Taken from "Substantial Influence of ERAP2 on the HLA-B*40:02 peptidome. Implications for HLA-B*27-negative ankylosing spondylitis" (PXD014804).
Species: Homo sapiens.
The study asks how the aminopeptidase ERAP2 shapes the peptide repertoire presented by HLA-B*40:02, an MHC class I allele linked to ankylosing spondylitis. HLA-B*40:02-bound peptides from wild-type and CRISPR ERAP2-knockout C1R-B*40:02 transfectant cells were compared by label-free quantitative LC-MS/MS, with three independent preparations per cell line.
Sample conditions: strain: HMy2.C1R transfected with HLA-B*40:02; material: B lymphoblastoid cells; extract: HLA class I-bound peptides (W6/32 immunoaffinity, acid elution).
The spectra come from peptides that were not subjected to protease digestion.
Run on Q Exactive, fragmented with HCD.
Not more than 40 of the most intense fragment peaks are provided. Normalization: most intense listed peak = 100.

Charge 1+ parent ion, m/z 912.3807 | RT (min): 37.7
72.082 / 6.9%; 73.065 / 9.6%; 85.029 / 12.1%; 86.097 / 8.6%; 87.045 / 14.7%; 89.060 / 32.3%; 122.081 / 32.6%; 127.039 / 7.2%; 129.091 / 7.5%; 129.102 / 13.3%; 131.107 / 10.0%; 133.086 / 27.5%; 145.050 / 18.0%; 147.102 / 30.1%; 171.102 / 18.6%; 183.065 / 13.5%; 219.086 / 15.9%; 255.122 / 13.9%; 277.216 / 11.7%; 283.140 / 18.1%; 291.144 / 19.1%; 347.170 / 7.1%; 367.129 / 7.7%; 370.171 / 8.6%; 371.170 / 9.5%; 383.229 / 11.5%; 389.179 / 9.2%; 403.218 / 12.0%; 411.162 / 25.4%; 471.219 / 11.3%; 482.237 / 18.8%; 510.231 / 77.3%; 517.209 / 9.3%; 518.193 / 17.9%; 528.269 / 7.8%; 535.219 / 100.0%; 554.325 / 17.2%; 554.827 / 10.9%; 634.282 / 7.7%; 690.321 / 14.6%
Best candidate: YDVPANSM[Oxidation], probability 90%
Modified residues: oxidation on M8
Monoisotopic mass: 911.3695 Da
Precursor error: +4.3 ppm
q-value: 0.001
Organism: Homo sapiens
Fragment matches:
imm. V	72.082
int PAN	283.140
y3	367.129
int PANS	370.171
y5-CH4SO	471.219
y5-H2O	517.209
y5-NH3	518.193
y5	535.219
y6	634.282